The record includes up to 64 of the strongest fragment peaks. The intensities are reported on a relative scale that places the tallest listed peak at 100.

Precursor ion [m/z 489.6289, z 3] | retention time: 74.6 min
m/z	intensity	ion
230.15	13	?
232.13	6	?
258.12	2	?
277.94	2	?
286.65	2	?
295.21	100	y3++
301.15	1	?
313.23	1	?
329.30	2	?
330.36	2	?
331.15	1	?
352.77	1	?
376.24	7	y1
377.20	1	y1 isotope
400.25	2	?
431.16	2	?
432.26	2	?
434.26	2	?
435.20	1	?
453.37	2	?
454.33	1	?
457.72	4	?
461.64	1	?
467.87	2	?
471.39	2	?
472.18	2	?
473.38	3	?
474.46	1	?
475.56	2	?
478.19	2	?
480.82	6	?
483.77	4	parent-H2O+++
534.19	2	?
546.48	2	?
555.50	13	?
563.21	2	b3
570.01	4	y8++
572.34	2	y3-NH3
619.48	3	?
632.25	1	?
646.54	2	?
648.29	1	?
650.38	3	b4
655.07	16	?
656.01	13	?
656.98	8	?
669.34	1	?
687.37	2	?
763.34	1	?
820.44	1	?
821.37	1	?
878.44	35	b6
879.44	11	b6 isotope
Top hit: [+229.1629]-VAYSLDGRK[+229.1629]
Assignment confidence: almost certain
Formula: C60[13C]8H113N15[15N]2O18
Monoisotopic mass: 1465.8659 Da
Explained intensity: 55%
Backbone bonds with an ion: 5 of 8
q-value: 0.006
Neutral mass: 1465.865 Da

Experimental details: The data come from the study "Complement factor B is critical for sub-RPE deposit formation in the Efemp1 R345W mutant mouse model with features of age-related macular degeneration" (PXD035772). The sample was prepared from Mus musculus. The sample was digested using trypsin. Spectra were acquired by CID fragmentation; the instrument was Orbitrap Fusion Lumos. Fragments were measured at unit resolution, so match them within 0.5 m/z.